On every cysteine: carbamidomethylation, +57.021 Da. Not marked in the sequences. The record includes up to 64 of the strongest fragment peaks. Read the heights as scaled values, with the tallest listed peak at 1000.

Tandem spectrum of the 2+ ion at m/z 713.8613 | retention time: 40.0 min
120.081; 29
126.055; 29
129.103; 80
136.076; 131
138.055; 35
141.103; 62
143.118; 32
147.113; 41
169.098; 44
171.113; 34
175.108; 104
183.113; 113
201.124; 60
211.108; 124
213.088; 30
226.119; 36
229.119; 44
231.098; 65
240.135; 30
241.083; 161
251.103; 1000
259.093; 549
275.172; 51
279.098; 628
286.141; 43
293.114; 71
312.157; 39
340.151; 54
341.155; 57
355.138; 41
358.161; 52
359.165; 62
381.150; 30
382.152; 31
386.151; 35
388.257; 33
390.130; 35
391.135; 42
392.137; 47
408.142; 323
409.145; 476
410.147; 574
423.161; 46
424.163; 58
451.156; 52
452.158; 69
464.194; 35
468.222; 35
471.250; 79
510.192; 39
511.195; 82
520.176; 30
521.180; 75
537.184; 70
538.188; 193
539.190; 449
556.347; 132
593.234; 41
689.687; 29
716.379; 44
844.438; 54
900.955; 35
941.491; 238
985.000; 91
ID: LGGGGGSPGACPALGAK
Certainty: fairly high, 90%
Cleavages seen: 8 of 16
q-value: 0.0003
Protein: Reticulon-3 (Rtn3, Q9ES97)
Protein positions: 25-41
Neutral mass: 1425.708 Da
Fragment ions: y1-H2O+ 129.103 | a2+ 143.118 | y1+ 147.113 | b2+ 171.113 | y2-NH3+ 201.124 | y3+ 275.172 | y4+ 388.257 | b7-H2O+ 468.222 | y10++ 471.250 | y6+ 556.347 | y7+ 716.379 | y9+ 844.438 | y10+ 941.491

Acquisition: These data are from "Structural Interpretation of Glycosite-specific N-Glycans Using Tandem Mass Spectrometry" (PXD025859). Protein cleavage by trypsin. Which instrument and fragmentation? Orbitrap Fusion Lumos and HCD.